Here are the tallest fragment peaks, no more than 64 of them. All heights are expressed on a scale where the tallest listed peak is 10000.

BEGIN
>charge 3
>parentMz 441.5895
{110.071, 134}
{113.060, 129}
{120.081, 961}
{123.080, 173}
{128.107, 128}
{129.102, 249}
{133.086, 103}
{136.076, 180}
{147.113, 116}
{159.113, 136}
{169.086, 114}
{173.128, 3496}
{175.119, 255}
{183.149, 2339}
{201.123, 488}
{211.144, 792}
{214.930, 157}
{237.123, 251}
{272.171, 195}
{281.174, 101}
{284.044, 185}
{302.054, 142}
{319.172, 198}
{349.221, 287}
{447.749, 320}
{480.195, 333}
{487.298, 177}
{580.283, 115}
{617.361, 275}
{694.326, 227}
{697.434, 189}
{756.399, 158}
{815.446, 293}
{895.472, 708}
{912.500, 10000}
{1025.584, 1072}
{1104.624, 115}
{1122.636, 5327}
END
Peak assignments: 912.50 -> y8 | 1122.64 -> y10 | 173.13 -> a2 | 183.15 -> int(LP-CO) | 1025.58 -> y9 | 211.14 -> int(LP) | 201.12 -> b2 | 447.75 -> y8-H2O++ | 815.45 -> y7 | 175.12 -> y1 | 272.17 -> y2 | 1104.62 -> y10-H2O
ID: SLPLPSSVNRPR, almost certain, 98%
Modifications: none
Calculated monoisotopic mass: 1321.7466 Da
Explained intensity: 81%
Bonds covered: 6 of 11
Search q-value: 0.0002
Protein match: Centromere protein M (CENPM, Q9NSP4)
Organism: Homo sapiens
Neutral mass: 1321.747 Da
Order not shown by the fragments: S1-L2, S6-R10

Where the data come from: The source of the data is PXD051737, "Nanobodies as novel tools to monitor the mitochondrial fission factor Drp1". The material is from Homo sapiens. Sample details: strain: U2OS; material: cell lysate pull-down (bound fraction); extract: nanotrap immunoprecipitation. Cleavage enzyme: trypsin. Which instrument? Q Exactive HF. Peaks come from MaxQuant's processed lists, in which most multiply charged fragments are given as 1+.